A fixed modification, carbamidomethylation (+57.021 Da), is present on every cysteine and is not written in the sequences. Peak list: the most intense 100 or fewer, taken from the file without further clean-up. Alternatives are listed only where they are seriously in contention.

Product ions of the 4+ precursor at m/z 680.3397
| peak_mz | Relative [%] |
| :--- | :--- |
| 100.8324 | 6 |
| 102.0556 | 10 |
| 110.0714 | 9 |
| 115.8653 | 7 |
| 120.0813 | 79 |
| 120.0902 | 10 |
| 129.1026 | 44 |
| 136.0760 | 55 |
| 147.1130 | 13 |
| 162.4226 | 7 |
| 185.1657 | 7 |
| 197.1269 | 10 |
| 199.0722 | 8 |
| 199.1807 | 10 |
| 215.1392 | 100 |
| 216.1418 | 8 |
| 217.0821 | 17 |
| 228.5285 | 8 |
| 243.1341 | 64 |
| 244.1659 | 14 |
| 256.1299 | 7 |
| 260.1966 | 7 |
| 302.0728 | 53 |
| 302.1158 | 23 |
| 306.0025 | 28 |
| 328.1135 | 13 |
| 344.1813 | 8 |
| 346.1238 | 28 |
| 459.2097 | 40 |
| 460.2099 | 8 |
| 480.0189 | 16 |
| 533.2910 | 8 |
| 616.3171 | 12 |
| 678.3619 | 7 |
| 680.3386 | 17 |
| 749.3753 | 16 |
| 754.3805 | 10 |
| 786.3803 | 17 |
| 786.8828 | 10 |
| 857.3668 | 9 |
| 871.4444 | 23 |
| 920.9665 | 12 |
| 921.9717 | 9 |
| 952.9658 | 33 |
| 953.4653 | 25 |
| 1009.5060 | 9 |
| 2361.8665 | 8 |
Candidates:
- LEDTELIYGILIDKDM[+15.9949]SHPQM[+15.9949]PK | 90%
Mods: oxidation on M16 and oxidation on M21
Formula: C119H192N28O40S2
Calculated mass: 2717.3292 Da
Neutral mass: 2717.330 Da
Residues the ladder does not order: L1-E2, D3-T4, E5-L6, Y8-I10, L11-H18, P19-M21
Ion assignments: 215.14 [a(2)]; 243.13 [b(2)]; 136.08 [imm. Y]; 129.10 [y(1)-H2O]; 459.21 [b(4)]; 952.97 [y(16)++]; 346.12 [internal-EDT]; 953.47 [y(16)++ isotope]; 786.38 [y(13)++]; 680.34 [parent++++]; 217.08 [internal-DT]; 244.17 [y(2)]; 328.11 [internal-EDT-H2O]; 147.11 [y(1)]; 616.32 [y(5)]; 920.97 [y(16)-CH4SO++]; 786.88 [y(13)++ isotope]; 102.06 [imm. E]; 754.38 [y(13)-CH4SO++]; 110.07 [imm. H]; 1009.51 [y(17)++]; 216.14 [a(2) isotope]; 460.21 [b(4) isotope]; 199.07 [internal-DT-H2O]; 344.18 [internal-TEL]

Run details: organism=Arabidopsis thaliana. Proteins were subjected to digestion with trypsin. Spectra were recorded on Q Exactive HF using HCD fragmentation.